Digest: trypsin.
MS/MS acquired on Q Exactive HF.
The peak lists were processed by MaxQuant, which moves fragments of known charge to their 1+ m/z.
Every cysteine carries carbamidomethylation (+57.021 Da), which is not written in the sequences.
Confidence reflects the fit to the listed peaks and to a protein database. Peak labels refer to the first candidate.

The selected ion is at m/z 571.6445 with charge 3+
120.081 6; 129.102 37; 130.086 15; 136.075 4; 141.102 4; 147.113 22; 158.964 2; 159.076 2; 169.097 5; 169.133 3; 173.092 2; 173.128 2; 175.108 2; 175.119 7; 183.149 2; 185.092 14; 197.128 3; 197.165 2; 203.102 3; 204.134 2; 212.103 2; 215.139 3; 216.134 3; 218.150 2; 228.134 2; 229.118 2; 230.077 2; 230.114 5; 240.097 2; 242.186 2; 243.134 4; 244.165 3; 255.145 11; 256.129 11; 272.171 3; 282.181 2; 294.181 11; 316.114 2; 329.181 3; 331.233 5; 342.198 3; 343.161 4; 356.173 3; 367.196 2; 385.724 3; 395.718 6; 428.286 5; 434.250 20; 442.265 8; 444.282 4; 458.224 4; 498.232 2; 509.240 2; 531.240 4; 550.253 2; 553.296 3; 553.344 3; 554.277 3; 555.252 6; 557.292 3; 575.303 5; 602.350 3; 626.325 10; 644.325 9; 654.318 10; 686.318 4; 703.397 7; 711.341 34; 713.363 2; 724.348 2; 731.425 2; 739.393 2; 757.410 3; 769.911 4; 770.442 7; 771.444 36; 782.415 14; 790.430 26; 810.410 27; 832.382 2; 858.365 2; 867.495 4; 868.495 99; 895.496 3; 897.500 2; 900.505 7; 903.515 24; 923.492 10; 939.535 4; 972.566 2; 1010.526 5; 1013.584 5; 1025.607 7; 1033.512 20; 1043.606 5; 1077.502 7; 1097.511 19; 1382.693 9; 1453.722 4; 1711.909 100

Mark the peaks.
129.102 y1-H2O; 711.341 b7; 810.410 b8; 790.430 y7; 903.515 y8; 147.113 y1; 130.086 y1-NH3; 782.415 a8; 923.492 b9; 654.318 b6; 626.325 a6; 1382.693 b13; 703.397 y6; 555.252 b5; 395.718 y7 2+; 428.286 VLSK internal; 575.303 y5; 1010.526 b10; 331.233 y3; 343.161 EGVG internal; 1453.722 b14; 895.496 a9; 356.173 b7 2+; 557.292 y5-H2O; 242.186 y2-H2O; 498.232 b4; 316.114 EDA internal

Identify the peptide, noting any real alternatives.
(pyro)-QRTEGVGVLSKEDAIK (99%)

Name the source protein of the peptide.
NADH-quinone oxidoreductase subunit D (nuoD, A0A060HPD0), residues 217 to 232.

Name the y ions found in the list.
y1, y3, y5, y6, y7 and y8.